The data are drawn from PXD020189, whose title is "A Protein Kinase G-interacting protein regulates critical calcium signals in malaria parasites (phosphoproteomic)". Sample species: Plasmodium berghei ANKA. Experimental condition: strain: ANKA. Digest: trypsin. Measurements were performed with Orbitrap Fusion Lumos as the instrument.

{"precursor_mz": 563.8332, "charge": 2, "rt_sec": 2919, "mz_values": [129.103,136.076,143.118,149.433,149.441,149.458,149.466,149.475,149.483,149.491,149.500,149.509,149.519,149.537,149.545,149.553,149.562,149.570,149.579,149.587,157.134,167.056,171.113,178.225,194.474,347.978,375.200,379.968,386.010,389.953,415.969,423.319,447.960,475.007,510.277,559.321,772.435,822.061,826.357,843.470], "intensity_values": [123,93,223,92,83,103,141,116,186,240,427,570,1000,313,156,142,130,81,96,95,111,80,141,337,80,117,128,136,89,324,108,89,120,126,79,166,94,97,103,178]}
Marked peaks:
- y3 +NNK, 375.200
- y5 +AI, 559.321
- y7 +NV, 772.435
- y8 +A, 843.470
- b2 +GI, 171.113
- y1-H2O, 129.103
- a2, 143.118
Peptide matches:
  GIIANVAINNK, probability 0.90
Theoretical neutral mass: 1125.6506 Da
Explained intensity: 15%
Backbone bonds with an ion: 5 of 10
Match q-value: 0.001
Protein: Uncharacterized protein (PBANKA_1308000, A0A509AN02)
Protein positions: 268-278
Protein's organism: Plasmodium berghei
Precursor neutral mass: 1125.652 Da